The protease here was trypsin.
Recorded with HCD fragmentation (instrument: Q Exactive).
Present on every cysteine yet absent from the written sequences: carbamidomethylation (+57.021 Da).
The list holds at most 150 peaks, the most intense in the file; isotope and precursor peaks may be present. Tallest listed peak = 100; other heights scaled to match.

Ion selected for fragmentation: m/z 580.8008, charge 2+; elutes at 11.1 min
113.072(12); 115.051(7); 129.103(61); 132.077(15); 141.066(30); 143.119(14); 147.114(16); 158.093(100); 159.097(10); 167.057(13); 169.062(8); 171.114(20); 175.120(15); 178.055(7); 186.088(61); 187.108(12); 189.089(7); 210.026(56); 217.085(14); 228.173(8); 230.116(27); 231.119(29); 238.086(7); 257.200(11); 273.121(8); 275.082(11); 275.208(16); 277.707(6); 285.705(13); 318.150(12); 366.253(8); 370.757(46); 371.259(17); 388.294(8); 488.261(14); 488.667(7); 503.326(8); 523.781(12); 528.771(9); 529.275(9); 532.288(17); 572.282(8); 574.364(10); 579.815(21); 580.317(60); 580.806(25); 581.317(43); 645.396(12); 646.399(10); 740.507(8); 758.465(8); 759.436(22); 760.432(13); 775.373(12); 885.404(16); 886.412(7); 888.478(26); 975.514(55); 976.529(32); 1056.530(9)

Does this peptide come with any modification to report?
No, there is none to report.

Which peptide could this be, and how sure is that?
NASENAADLKK
Match confidence: 99%

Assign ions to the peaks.
129.10 is y1-18; 147.11 is y1; 158.09 is a2; 159.10 is a2 13C; 169.06 is b2-17; 186.09 is b2; 257.20 is y2-18; 273.12 is b3; 275.21 is y2; 388.29 is y3; 488.26 is y9^2; 503.33 is y4; 523.78 is y10^2; 572.28 is prec-17^2; 574.36 is y5; 580.81 is prec^2; 645.40 is y6; 646.40 is y6 13C; 759.44 is y7; 760.43 is y7 13C; 888.48 is y8; 975.51 is y9

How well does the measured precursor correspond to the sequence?
Compared with the calculated m/z (580.7989), the error amounts to +3.2 ppm.

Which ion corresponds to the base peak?
The signal at m/z 158.093 corresponds to a2, namely the first 2 residues (NA), charge 1+, minus CO.